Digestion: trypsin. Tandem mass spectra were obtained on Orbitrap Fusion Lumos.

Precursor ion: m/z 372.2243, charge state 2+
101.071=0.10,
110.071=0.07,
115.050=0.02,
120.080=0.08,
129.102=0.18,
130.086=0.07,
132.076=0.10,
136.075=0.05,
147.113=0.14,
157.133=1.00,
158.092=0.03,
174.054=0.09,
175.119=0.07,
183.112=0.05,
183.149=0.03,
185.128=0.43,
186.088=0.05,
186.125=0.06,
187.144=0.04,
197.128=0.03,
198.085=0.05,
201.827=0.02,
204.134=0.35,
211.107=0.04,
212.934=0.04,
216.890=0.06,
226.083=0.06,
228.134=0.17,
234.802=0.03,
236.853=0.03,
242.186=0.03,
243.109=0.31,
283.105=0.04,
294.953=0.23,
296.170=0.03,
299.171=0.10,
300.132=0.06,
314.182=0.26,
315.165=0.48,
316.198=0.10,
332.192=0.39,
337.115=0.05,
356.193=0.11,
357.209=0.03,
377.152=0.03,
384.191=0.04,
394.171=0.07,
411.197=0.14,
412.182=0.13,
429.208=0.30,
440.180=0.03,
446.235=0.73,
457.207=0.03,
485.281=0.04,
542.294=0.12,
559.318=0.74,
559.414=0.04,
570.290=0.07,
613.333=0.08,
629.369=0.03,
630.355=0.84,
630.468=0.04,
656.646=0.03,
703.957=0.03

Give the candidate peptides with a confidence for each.
LALNQGK
Probability correct: 99%

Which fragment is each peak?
{"101.071": "imm Q", "129.102": "y1-H2O+", "130.086": "y1-NH3+", "147.113": "y1+", "157.133": "a2+", "158.092": "internal QG-CO", "185.128": "b2+", "186.088": "internal QG", "186.125": "y2-H2O+", "204.134": "y2+", "228.134": "internal LN", "243.109": "internal NQ", "299.171": "internal ALN", "300.132": "internal NQG", "314.182": "y3-H2O+", "315.165": "y3-NH3+", "332.192": "y3+", "356.193": "internal LNQ", "429.208": "y4-NH3+", "446.235": "y4+", "542.294": "y5-NH3+", "559.318": "y5+", "613.333": "y6-NH3+", "630.355": "y6+"}

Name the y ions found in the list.
y1, y2, y3, y4, y5 and y6.

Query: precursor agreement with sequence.
Computed m/z 372.2241, giving +0.4 ppm error.

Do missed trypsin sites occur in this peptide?
None were missed.